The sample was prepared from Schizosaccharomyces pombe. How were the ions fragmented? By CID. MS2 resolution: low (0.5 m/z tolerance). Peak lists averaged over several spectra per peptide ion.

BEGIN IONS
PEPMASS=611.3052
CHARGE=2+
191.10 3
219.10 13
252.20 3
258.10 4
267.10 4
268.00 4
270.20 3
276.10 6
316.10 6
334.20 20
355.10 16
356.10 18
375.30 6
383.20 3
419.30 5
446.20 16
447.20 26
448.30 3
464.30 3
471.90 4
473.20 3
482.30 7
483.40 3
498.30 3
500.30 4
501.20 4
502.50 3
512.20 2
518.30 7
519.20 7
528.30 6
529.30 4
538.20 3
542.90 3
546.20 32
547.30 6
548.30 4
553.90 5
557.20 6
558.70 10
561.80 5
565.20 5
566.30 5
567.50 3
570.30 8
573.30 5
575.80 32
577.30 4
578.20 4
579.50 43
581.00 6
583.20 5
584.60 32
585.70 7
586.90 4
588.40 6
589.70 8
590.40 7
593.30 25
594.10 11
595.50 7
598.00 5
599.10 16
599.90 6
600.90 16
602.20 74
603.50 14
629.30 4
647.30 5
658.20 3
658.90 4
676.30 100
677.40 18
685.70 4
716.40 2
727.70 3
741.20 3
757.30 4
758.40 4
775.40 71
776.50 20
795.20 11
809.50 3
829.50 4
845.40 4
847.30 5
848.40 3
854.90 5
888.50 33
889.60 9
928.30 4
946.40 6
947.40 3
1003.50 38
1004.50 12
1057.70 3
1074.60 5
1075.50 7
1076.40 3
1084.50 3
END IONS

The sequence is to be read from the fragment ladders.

Since the precursor at m/z 611.3052 has charge 2+, its neutral mass is 1220.596 Da.

Beginning at water plus a proton (19.018), read the y ions from the C-terminus:
y2 276.10: +257.08 = a gap consistent with A + W, or E + K/Q, or R + T
y3 375.30: +99.20 = V
y4 446.20: +70.90 = A
y6 676.30: +230.10 = a gap consistent with D + D, or E + T, or M + V
y7 775.40: +99.10 = V
y8 888.50: +113.10 = L/I
y9 1003.50: +115.00 = D
y10 1074.60: +71.10 = A
Step from the last y ion to MH+: 147.00 = tentatively F, or M(+15.99)

For the b series, read from the N-terminus and start from a proton (1.007):
b2 219.10: +218.09 = a gap consistent with A + F, or A + M(+15.99), or C + D, or M + S
b3 334.20: +115.10 = D
b4 447.20: +113.00 = L/I
b5 546.20: +99.00 = V
b6 647.30: +101.10 = T
b8 847.30: +200.00 = a gap consistent with A + E, or C + P, or L/I + S, or T + V
b9 946.40: +99.10 = V
b10 1075.50: +129.10 = E
Mass difference, last b ion to MH+ minus H2O: 128.09 = K/Q

From b 647.30, y 446.20 and the neutral mass: 129.11 = E

Together the steps give [147.00 Da]ADLVTEAVE(K/Q), with each open stretch written as its mass. L = Leu or Ile.

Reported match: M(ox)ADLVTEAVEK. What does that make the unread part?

The gap of 147.00 is M(ox), calculated 147.035.
Peptide mass: 1220.596 Da (calculated).

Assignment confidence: 0.99
Peaks accounted for: a2 191.10, b2 219.10, y2-H2O 258.10, y2 276.10, b3-H2O 316.10, b3 334.20, y3 375.30, y4 446.20, b4 447.20, b4 M+1 448.30, b5-H2O 528.30, b5 546.20, b5 M+1 547.30, precursor-H2O++ 602.20, b6-H2O 629.30, b6 647.30, y6 676.30, y6 M+1 677.40, y7 775.40, y7 M+1 776.50, b8 847.30, b8 M+1 848.40, y8 888.50, y8 M+1 889.60, b9 946.40, b9 M+1 947.40, y9 1003.50, y9 M+1 1004.50, y10 1074.60, b10 1075.50, b10 M+1 1076.40